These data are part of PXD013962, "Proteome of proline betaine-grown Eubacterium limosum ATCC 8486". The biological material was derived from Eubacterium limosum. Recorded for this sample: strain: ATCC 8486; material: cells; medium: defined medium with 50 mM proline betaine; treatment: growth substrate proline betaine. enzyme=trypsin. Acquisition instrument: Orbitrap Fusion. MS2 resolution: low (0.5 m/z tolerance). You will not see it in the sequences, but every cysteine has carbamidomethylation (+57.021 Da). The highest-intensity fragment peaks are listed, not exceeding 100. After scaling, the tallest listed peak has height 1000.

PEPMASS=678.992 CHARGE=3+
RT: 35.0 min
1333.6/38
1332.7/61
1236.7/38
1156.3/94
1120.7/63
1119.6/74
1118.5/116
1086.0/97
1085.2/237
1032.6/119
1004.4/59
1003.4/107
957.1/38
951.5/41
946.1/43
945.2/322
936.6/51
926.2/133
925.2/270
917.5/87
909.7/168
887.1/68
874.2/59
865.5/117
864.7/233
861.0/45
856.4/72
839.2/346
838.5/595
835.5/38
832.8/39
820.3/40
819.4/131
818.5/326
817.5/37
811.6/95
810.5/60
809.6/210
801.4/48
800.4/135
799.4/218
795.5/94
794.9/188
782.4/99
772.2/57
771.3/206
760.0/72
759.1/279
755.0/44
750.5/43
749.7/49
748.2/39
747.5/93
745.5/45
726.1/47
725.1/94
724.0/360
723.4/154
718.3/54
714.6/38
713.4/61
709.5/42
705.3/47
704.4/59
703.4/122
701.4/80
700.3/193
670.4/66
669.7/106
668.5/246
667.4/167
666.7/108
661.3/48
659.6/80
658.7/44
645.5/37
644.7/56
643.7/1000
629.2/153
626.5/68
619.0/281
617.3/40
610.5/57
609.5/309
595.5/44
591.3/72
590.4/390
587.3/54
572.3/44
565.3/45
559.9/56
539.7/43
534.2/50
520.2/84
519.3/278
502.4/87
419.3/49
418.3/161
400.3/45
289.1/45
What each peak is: 418.3 y4; 419.3 y4 isotope; 502.4 b9++; 519.3 y5; 520.2 y5 isotope; 559.9 b10++; 572.3 y6-H2O; 587.3 b5; 590.4 y6; 591.3 y6 isotope; 609.5 b11++; 619.0 y12++; 666.7 b12++; 668.5 y13++; 700.3 b6; 701.4 b6 isotope; 703.4 y7; 704.4 y7 isotope; 723.4 b13++; 759.1 b14++; 782.4 b7-NH3 or y15++; 799.4 b7; 809.6 b15++; 818.5 y8; 819.4 y8 isotope; 839.2 y16++; 856.4 b8; 909.7 b17++; 917.5 y9; 945.2 b18++; 1003.4 b9; 1004.4 b9 isotope; 1032.6 y10; 1118.5 b10; 1119.6 b10 isotope; 1236.7 y12; 1332.7 b12; 1333.6 b12 isotope
Candidate sequences: {"DDQNNIVGFDVDLATEAAK": "99%"}
Modified residues: none; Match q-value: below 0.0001; Order not fixed by the main ion series: D1-Q3, E16-A17